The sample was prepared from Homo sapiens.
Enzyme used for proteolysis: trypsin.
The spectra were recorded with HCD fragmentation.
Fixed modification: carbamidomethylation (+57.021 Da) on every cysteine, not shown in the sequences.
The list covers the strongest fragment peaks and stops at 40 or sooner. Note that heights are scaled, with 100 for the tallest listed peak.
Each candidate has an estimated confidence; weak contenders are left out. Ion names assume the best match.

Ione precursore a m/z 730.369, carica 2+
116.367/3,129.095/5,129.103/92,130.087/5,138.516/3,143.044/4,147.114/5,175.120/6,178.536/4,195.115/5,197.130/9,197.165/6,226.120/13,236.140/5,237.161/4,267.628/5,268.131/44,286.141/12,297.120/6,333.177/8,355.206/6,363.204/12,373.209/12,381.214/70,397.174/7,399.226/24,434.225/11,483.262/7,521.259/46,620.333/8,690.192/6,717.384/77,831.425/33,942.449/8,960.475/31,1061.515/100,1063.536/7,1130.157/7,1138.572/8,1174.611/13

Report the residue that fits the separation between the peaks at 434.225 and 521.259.
Subtraction gives 87.034, which matches the residue mass of serine (S) (87.032).

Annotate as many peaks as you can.
147.11: y1 +K
333.18: y3 +GE
434.23: y4 +T
521.26: y5 +S
620.33: y6 +V
717.38: y7 +P
831.43: y8 +N
960.48: y9 +E
1061.52: y10 +T
1174.61: y11 +I
286.14: b2 +[Acetyl]-DK
399.23: b3 +I
129.10: y1-18
130.09: y1-17
942.45: y9-18
268.13: b2-18
381.21: b3-18
197.13: internal PV

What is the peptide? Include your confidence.
[Acetyl]-DKITENPVSTGEK [99%]

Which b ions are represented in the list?
b2 and b3.

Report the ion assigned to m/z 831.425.
The signal at m/z 831.425 corresponds to y8, namely the last 8 residues (NPVSTGEK), charge 1+.